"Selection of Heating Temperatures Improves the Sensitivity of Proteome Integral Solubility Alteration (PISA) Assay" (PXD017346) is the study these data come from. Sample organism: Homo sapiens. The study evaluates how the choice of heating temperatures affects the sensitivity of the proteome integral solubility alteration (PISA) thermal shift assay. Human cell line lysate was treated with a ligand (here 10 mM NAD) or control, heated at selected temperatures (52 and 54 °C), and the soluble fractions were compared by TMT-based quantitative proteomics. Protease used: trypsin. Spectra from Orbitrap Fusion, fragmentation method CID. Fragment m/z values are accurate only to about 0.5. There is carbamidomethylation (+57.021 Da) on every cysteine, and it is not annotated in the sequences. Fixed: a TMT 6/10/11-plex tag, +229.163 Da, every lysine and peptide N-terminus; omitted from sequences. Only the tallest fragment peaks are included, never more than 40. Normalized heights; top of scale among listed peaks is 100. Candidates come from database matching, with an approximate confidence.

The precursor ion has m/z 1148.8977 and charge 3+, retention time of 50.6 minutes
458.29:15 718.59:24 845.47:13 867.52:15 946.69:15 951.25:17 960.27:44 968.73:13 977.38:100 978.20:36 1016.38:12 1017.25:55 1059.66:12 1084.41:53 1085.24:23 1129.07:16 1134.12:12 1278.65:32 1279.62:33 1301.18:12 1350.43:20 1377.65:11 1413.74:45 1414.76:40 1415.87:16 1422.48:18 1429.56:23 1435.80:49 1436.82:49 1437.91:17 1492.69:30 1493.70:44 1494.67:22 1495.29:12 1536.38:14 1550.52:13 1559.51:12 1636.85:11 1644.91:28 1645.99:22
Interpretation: none found
Precursor neutral mass: 3443.671 Da